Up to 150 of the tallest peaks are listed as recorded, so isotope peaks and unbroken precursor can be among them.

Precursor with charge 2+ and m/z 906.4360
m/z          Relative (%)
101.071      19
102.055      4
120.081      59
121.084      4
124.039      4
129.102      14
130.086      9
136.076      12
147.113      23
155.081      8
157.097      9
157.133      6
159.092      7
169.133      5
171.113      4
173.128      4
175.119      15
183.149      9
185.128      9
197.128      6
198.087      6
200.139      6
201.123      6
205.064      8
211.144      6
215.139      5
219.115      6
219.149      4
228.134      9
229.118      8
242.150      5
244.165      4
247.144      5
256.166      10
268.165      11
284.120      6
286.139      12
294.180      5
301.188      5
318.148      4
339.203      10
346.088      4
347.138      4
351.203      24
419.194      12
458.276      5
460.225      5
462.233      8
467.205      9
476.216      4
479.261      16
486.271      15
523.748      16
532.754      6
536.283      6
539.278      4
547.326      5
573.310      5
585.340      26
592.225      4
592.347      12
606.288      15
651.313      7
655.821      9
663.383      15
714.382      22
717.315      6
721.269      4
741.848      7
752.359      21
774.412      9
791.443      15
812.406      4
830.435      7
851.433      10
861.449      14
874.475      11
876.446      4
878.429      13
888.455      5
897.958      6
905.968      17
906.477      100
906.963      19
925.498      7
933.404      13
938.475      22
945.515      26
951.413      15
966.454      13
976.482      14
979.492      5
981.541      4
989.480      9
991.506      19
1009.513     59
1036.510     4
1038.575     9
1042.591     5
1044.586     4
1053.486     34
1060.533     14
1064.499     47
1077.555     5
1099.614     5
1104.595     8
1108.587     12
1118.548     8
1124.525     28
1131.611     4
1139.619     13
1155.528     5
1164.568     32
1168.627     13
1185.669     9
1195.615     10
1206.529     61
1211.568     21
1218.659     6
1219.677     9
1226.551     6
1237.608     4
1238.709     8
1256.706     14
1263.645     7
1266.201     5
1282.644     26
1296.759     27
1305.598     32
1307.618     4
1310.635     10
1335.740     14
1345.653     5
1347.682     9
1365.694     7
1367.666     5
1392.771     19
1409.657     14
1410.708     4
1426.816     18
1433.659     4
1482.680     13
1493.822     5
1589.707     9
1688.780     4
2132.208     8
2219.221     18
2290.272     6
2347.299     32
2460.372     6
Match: no confident match

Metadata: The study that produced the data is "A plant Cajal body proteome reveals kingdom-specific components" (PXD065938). Source species: Nicotiana benthamiana. Recorded for this sample: material: leaf nuclear fractions and isolated Cajal bodies; extract: fluorescence-activated sorted nuclei and particles, crosslink reversed; method: label-free, Orbitrap Exploris 480, top20 HCD; pooled peak list. Proteins were proteolysed with trypsin. Charge deconvolution was applied to those fragments whose charge was readable.